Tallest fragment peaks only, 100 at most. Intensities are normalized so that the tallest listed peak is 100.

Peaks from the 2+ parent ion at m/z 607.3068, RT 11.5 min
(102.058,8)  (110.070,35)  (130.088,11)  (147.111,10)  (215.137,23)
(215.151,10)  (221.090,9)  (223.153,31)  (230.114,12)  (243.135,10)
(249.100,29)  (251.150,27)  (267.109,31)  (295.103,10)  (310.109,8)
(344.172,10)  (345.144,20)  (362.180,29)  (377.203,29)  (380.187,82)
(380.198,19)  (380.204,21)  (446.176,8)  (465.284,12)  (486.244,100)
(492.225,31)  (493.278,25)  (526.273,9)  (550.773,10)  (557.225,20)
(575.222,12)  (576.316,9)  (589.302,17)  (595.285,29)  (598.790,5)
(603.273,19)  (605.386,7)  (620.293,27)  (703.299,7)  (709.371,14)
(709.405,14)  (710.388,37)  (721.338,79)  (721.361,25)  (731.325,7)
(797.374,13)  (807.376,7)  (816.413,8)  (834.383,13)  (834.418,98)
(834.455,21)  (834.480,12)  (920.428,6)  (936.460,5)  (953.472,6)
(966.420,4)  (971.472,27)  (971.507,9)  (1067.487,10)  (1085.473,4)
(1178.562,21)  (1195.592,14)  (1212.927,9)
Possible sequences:
  LEHITQDTEK	high, 99%
Elemental formula: C51H84N14O20
Monoisotopic mass: 1212.5986 Da
Error: +0.3 ppm
Share of listed intensity explained: 57%
Bonds covered: 8 of 9
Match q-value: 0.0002
Order taken from the database: T8-E9
Peaks accounted for: 486.24 (y8^2+), 834.42 (y7), 721.34 (y6), 110.07 (imm(H)), 267.11 (internal EH), 492.23 (y4), 249.10 (internal EH-H2O), 362.18 (b3-H2O), 377.20 (y3), 251.15 (internal HI), 971.47 (y8), 620.29 (y5), 493.28 (b4), 215.14 (a2), 380.20 (b3), 603.27 (y5-NH3), 230.11 (internal TQ), 465.28 (a4), 130.09 (y1-NH3), 147.11 (y1), 243.14 (b2), 550.77 (y9^2+), 1067.49 (b9), 576.32 (b5-H2O), 816.41 (y7-H2O), 953.47 (y8-H2O), 598.79 (prec-NH3^2+)

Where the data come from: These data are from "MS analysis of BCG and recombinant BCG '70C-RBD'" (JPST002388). The sample: organism: Mycobacterium bovis BCG; medium: Sauton medium; extract: SDS-PAGE gel band, in-gel trypsin digest. The digesting enzyme was trypsin. Spectrometer: TripleTOF 5600.